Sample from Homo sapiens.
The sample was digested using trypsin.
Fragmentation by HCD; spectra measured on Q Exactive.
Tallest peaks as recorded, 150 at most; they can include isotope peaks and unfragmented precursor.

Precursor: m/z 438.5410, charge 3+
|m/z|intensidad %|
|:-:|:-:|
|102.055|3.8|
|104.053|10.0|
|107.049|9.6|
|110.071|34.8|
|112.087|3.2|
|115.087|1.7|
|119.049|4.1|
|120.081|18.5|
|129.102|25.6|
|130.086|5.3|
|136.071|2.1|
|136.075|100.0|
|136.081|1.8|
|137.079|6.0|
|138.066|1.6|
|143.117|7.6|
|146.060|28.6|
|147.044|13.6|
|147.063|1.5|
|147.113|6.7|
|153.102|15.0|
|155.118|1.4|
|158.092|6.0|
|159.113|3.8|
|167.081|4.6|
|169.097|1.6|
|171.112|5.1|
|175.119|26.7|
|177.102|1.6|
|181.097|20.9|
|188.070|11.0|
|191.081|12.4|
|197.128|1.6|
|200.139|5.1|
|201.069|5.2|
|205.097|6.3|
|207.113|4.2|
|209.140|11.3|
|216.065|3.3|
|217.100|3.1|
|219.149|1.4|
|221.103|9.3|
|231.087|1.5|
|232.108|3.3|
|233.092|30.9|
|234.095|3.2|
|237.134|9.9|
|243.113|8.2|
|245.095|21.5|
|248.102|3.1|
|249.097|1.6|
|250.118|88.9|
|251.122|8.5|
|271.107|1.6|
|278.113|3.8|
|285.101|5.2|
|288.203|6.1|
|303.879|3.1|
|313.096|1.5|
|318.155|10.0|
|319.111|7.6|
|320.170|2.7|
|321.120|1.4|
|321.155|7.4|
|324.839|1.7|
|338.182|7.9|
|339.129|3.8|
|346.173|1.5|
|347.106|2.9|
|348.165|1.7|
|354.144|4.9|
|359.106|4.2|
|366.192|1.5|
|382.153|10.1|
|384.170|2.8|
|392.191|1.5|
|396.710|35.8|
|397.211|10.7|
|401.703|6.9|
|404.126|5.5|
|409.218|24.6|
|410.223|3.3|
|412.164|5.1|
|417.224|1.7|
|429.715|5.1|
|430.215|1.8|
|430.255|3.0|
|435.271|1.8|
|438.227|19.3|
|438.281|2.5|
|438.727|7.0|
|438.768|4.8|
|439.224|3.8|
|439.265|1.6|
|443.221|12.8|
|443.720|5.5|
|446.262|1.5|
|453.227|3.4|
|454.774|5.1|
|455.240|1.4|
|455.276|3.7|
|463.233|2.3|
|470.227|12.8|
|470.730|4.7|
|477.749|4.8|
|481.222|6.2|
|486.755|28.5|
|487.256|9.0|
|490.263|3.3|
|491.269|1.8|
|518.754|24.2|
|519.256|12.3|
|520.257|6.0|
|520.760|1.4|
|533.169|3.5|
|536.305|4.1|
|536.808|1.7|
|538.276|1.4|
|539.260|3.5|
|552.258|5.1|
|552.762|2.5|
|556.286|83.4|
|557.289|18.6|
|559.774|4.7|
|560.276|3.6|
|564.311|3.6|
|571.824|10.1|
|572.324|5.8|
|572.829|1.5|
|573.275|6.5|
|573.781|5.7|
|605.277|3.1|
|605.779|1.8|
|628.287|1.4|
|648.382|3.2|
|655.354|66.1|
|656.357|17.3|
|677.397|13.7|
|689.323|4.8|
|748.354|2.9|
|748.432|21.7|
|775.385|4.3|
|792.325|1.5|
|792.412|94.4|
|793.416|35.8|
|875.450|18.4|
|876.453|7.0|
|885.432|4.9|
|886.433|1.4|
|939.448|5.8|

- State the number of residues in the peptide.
  10 residues long.

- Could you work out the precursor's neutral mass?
  M = (m/z − 1.00728) × 3 = 1312.601 Da.

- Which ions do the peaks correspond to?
    175.12 y1 +R
  338.18 y2 +Y
  409.22 y3 +A
  556.29 y4 +F
  655.35 y5 +V
  792.41 y6 +H
  396.71 y6²⁺
  939.45 y7 +M[Oxidation]
  470.23 y7²⁺
  518.75 y8²⁺ +P
  346.17 y8³⁺
  278.11 b2 +NY
  158.09 y1-NH3
  320.17 y2-H2O
  321.16 y2-NH3
  392.19 y3-NH3
  538.28 y4-H2O
  539.26 y4-NH3
  775.39 y6-NH3
  875.45 y7-CH4SO
  438.23 y7-CH4SO²⁺
  486.76 y8-CH4SO²⁺
  250.12 a2
  209.14 internal-HV-CO
  217.10 internal-PM[Oxidation]-CO
  237.13 internal-HV
  245.10 internal-PM[Oxidation]
  285.10 internal-M[Oxidation]H
  382.15 internal-PM[Oxidation]H
  384.17 internal-M[Oxidation]HV
  455.24 internal-HVFA
  481.22 internal-PM[Oxidation]HV
  628.29 internal-PM[Oxidation]HVF
  104.05 immonium M
  110.07 immonium H
  112.09 immonium R-NH3
  120.08 immonium F
  136.08 immonium Y
  137.08 immonium Y iso1
  251.12 a2 iso1
  397.21 y6²⁺ iso1
  410.22 y3 iso1
  438.73 y7-CH4SO²⁺ iso1
  470.73 y7²⁺ iso1
  487.26 y8-CH4SO²⁺ iso1
  519.26 y8²⁺ iso1
  557.29 y4 iso1
  656.36 y5 iso1
  793.42 y6 iso1
  876.45 y7-CH4SO iso1

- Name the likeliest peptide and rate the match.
  NYPM[Oxidation]HVFAYR (0.99)